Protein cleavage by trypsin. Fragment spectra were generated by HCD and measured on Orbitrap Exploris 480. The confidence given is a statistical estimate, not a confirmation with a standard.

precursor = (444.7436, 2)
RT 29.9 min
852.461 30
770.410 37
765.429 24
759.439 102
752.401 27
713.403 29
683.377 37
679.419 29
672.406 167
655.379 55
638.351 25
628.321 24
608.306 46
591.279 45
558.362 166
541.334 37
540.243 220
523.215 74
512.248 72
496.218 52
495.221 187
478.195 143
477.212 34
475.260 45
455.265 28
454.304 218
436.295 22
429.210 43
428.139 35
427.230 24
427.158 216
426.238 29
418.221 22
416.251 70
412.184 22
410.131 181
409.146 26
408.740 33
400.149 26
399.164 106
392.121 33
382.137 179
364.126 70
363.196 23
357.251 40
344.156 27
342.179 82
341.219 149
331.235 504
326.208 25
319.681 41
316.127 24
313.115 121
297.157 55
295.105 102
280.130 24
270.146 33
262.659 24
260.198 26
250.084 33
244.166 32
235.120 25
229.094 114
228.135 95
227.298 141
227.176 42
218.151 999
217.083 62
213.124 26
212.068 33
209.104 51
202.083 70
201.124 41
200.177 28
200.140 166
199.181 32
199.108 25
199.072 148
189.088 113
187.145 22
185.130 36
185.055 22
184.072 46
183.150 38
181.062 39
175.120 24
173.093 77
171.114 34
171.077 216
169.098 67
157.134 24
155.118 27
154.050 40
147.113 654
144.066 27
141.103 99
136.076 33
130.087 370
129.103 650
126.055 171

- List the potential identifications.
  ESNNIIAK
P(correct): 99%

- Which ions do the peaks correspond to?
  y1-18 at 129.103, y1-17 at 130.087, y1 at 147.113, internal-IA-28 at 157.134, internal-SN-18 at 184.072, internal-IA at 185.130, a2 at 189.088, b2-18 at 199.072, internal-II-28 at 199.181, y2-18 at 200.140, y2-17 at 201.124, internal-SN at 202.083, b2 at 217.083, y2 at 218.151, internal-II at 227.176, internal-NI at 228.135, internal-NN at 229.094, b3-18 at 313.115, internal-SNN at 316.127, y3 at 331.235, internal-NII at 341.219, internal-NNI at 342.179, b4-18 at 427.158, b4-17 at 428.139, internal-SNNI at 429.210, internal-NNII at 455.265, b5-18 at 540.243, y5-17 at 541.334, y5 at 558.362, y6-17 at 655.379, y6 at 672.406, y7 at 759.439